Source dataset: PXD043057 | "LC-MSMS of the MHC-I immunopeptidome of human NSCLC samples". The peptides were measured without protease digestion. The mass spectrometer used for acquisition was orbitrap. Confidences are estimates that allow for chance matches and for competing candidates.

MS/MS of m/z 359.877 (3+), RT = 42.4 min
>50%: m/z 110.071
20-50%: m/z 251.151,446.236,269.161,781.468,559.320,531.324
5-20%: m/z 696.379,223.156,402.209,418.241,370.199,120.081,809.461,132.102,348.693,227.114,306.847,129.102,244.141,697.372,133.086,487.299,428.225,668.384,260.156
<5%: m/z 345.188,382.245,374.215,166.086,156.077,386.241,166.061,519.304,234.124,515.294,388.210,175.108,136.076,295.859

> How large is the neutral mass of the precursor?
1076.609 Da [(m/z − 1.00728) × 3].

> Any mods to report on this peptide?
No, nothing to report.

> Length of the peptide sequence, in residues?
The peptide is 9 residues long.

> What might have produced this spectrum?
1) SRTTIHLHL [0.99]

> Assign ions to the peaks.
110.071: Imm-H | 132.102: y1 | 227.114: b2-17 | 244.141: b2 | 251.151: y2-18 | 260.156: y4(2+) | 269.161: y2 | 345.188: b3 | 348.693: b6(2+) | 382.245: y3 | 388.210: int HLH | 418.241: a4 | 428.225: b4-18 | 446.236: b4 | 519.304: y4 | 531.324: a5 | 559.320: b5 | 668.384: a6 | 696.379: b6 | 781.468: a7 | 809.461: b7